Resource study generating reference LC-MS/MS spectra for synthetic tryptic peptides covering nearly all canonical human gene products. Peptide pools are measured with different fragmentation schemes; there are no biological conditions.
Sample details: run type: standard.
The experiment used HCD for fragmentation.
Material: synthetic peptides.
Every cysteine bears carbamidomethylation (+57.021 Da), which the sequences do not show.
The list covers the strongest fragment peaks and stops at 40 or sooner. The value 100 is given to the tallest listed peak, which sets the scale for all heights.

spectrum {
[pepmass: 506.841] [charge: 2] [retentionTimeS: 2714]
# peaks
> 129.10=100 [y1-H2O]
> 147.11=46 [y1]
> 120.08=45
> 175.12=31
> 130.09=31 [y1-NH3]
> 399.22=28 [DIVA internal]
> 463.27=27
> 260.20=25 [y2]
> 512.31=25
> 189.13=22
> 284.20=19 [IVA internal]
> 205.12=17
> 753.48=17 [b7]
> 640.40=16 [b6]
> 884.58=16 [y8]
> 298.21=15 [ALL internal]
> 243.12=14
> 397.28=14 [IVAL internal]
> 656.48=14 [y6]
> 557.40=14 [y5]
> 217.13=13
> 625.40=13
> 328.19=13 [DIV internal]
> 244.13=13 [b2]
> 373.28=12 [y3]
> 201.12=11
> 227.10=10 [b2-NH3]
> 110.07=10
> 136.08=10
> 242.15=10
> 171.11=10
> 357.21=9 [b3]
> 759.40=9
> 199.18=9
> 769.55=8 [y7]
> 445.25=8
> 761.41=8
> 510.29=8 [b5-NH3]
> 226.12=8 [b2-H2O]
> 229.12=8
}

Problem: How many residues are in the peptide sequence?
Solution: The peptide is 9 residues long.

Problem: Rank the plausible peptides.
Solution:
  KDIVALLLK	firm, 99%

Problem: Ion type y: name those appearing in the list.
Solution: y1, y2, y3, y5, y6, y7 and y8.